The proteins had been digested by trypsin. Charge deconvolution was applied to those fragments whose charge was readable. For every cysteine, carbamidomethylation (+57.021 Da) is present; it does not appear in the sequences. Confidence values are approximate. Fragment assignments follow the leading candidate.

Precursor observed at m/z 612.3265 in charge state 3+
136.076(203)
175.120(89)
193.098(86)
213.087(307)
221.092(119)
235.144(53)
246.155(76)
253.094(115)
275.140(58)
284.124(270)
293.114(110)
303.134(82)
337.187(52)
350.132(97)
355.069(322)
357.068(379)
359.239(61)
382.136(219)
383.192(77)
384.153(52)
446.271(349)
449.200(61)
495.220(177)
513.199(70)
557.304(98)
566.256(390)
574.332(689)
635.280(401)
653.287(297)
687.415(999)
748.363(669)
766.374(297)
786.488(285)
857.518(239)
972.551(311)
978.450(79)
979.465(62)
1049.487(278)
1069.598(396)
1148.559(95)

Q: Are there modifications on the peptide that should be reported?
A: None to report.

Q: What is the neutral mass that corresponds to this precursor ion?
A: By the relation M = (m/z − 1.00728) × 3, M is 1833.958 Da.

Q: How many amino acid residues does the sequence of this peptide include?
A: 17 residues in total.

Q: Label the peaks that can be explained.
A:
mz,ion
175.120,y1 +R
246.155,y2 +A
359.239,y3 +L
446.271,y4 +S
574.332,y5 +Q
687.415,y6 +L
786.488,y7 +V
857.518,y8 +A
972.551,y9 +D
1069.598,y10 +P
253.094,b2 +DH
382.136,b3 +E
495.220,b4 +L
566.256,b5 +A
653.287,b6 +S
766.374,b7 +L
978.450,b9 +PD
1049.487,b10 +A
1148.559,b11 +V
557.304,y5-NH3
635.280,b6-H2O
748.363,b7-H2O
213.087,int PD
284.124,int PDA
383.192,int PDAV

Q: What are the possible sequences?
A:
1. DHELASLPDAVLQSLAR - 0.99

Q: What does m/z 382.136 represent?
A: The peak at m/z 382.136 is b3: the first 3 residues (DHE), charge 1+.